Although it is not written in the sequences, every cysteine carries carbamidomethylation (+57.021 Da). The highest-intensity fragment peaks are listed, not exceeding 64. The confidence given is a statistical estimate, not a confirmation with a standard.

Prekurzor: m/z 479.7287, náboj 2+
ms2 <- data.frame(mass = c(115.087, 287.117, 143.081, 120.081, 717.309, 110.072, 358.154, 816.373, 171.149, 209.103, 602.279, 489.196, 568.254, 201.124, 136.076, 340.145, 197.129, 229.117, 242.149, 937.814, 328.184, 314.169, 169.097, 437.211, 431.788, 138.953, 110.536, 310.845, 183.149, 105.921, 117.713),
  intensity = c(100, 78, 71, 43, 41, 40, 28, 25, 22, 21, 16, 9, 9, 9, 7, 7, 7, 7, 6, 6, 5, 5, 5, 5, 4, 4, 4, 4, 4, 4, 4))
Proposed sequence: (carb)-VVDLMAHM
Probability: 0.99
Elemental formula: C40H67N11O12S2
Monoisotopic mass: 957.4412 Da
Precursor mass error: +1.7 ppm
Intensity explained: 77%
Bond coverage: 6 of 7
Protein: Glyceraldehyde-3-phosphate dehydrogenase (GAPDH, P04406)
Organism: Homo sapiens
Order taken from the database: H7-M8
What each peak is:
y2: 287.12
y3: 358.15
y4: 489.20
y5: 602.28
y6: 717.31
y7: 816.37
b1: 143.08
b2: 242.15
y3-H2O: 340.15
a1: 115.09
internal DL-CO: 201.12
internal AH: 209.10
internal DL: 229.12
internal VDL: 328.18
H immonium: 110.07

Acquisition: Species: Homo sapiens. Experimental condition: material: formalin-fixed paraffin-embedded tumor tissue; clinical group: diffuse large B-cell lymphoma; mixed: patient tumor and super-SILAC cell line standard; extract: tryptic peptides, strong anion exchange fractionation. Dissociation method: HCD.